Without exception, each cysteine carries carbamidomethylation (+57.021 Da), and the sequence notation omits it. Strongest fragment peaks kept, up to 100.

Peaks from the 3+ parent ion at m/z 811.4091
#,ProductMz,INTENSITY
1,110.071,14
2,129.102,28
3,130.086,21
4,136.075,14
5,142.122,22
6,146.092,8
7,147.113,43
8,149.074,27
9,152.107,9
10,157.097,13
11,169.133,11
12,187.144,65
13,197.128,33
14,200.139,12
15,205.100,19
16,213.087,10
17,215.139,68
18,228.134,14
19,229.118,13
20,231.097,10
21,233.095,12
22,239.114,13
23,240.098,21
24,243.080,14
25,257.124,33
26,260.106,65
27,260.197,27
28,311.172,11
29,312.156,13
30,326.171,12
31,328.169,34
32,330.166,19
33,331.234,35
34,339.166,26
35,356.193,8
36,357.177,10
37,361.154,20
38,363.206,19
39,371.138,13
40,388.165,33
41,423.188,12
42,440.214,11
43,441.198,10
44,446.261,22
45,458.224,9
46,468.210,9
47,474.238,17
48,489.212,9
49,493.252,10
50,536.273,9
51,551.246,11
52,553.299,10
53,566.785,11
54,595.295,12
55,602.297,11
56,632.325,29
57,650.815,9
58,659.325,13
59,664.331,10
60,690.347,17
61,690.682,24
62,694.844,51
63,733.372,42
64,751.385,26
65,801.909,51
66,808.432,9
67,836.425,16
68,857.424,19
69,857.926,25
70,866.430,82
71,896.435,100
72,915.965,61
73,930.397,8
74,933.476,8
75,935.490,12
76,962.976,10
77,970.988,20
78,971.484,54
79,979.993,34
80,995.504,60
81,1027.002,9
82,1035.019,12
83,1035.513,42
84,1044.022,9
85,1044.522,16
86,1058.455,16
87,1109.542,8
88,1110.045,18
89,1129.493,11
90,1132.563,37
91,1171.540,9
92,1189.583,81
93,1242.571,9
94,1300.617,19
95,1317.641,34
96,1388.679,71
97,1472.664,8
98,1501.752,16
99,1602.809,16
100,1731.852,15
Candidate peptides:
1. LTMQQVETIAQGHVYTGEDALK [99%]
Chemical formula: C105H170N28O36S
Calculated monoisotopic mass: 2431.2053 Da
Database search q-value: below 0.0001
Precursor neutral mass: 2431.205 Da
Stretches of unproven order: L1-T2, G17-E18
Fragment matches: 110.07 imm H | 129.10 y1-H2O | 130.09 y1-NH3 | 136.08 imm Y | 147.11 y1 | 187.14 a2 | 197.13 b2-H2O | 200.14 int(QV-CO) | 205.10 int(TM-CO) | 213.09 int(ET-H2O) | 215.14 b2 | 228.13 int(QV) | 229.12 int(VE) | 231.10 int(ET) | 233.10 int(TM) | 257.12 int(QQ) | 260.11 int(MQ) | 260.20 y2 | 312.16 int(VET-H2O) | 328.17 b3-H2O | 330.17 int(VET) | 331.23 y3 | 339.17 int(QVE-H2O) | 356.19 int(QQV) | 357.18 int(QVE) | 361.15 int(TMQ) | 388.17 int(MQQ) | 446.26 y4 | 458.22 int(QVET) | 474.24 b4 | 489.21 int(TMQQ) | 566.79 y10²⁺ | 595.30 y11²⁺ | 602.30 b5 | 632.33 y6 | 650.82 y12-NH3²⁺ | 659.33 y12²⁺ | 694.84 y13²⁺ | 733.37 y7 | 751.39 y14²⁺ | 801.91 y15²⁺ | 857.42 y16-H2O²⁺ | 857.93 y16-H2O²⁺ isotope | 866.43 y16²⁺ | 896.44 y8 | 915.97 y17²⁺ | 970.99 y18-H2O²⁺ | 971.48 y18-NH3²⁺ | 979.99 y18²⁺ | 995.50 y9 | 1035.02 y19-H2O²⁺ | 1035.51 y19-NH3²⁺ | 1044.02 y19²⁺ | 1044.52 y19²⁺ isotope | 1109.54 y20²⁺ | 1110.05 y20²⁺ isotope | 1132.56 y10 | 1189.58 y11 | 1300.62 y12-NH3 | 1317.64 y12 | 1388.68 y13 | 1501.75 y14 | 1602.81 y15 | 1731.85 y16

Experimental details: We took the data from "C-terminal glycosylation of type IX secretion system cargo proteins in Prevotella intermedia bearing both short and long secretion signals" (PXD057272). Species: Prevotella intermedia ATCC 25611 = DSM 20706. Conditions of this sample: strain: ATCC 25611; medium: brain-heart infusion and tryptic soy broth with hemin, vitamin K and cysteine; time: 24 h growth. The proteins had been digested by trypsin. MS/MS acquired on Orbitrap Fusion Lumos.